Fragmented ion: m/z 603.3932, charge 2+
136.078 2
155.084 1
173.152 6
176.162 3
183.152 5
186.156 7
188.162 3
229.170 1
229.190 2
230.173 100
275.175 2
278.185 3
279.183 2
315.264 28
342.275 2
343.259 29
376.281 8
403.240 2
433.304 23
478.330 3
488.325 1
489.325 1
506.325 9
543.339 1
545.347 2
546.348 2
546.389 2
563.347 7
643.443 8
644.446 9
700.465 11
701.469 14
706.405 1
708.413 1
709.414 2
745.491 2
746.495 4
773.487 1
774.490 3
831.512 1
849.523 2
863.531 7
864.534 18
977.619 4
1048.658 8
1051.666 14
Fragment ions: 230.173 whole tag; 343.259 b1; 315.264 a1; 433.304 y2; 700.465 y5; 506.325 b2; 643.443 y4; 376.281 y1; 563.347 b3; 863.531 y6; 478.330 a2; 546.389 y3; 745.491 a5; 136.078 imm. Y; 773.487 b5
Proposed sequence: (+229.16)-IYGPIGK(+229.16), firm
Mods: a TMT 6/10/11-plex tag on the N-terminus and a TMT 6/10/11-plex tag on K7; Elemental formula: C52[13C]8H98N10[15N]2O13; Calculated monoisotopic mass: 1204.7585 Da; Error: +11.0 ppm; Bonds covered: 6 of 6; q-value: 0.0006; Residues the ladder does not order: none

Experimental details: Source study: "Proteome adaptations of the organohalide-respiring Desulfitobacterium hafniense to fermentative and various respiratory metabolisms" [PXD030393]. Material from Desulfitobacterium hafniense DCB-2 was analysed. Sample conditions: strain: DCB-2; material: cells; extract: OFF-Gel peptide fraction; fraction: 12. Cleaved with trypsin. Acquisition: HCD on Orbitrap Fusion Lumos.